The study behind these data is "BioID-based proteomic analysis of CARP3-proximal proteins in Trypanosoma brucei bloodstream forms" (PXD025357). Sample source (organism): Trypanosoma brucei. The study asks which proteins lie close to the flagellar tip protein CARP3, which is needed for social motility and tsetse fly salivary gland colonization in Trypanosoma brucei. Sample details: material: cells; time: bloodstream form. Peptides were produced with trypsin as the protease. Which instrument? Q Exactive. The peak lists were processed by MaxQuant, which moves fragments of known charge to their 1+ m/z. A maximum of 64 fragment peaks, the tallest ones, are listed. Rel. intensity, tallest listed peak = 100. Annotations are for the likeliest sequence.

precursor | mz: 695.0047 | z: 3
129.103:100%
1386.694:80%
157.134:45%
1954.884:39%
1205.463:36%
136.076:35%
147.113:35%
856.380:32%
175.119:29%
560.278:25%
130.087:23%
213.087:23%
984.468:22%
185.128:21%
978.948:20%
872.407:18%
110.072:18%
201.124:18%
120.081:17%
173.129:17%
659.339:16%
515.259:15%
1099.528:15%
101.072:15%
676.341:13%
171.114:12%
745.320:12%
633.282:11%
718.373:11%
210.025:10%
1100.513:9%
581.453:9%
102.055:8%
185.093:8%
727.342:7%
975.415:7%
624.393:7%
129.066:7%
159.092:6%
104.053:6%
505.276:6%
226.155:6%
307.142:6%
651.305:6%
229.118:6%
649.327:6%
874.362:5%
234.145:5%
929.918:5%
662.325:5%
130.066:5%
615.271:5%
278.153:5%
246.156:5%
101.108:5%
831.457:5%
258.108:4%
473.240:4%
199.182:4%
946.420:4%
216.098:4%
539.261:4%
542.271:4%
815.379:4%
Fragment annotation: 147.113 -> y1+ +K; 278.153 -> y2+ +M; 727.342 -> y6+; 856.380 -> y7+ +E; 984.468 -> y8+ +K; 542.271 -> y9++ +V; 815.379 -> y14++; 1954.884 -> y17+ +PDI; 226.155 -> b2+ +KP; 872.407 -> b8+; 1099.528 -> b10+ +QV; 129.103 -> y1-H2O+; 130.087 -> y1-NH3+; 662.325 -> y11-NH3++; 101.108 -> a1+; 101.072 -> imm Q; 102.055 -> imm E; 104.053 -> imm M; 120.081 -> imm F
Suggested sequence: KPDISSDEQVKEFNSTMK
Match confidence: very strong, 99%
Modified residues: none
Cleavages seen: 10 of 17
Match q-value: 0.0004
Species: Trypanosoma brucei
Precursor neutral mass: 2081.992 Da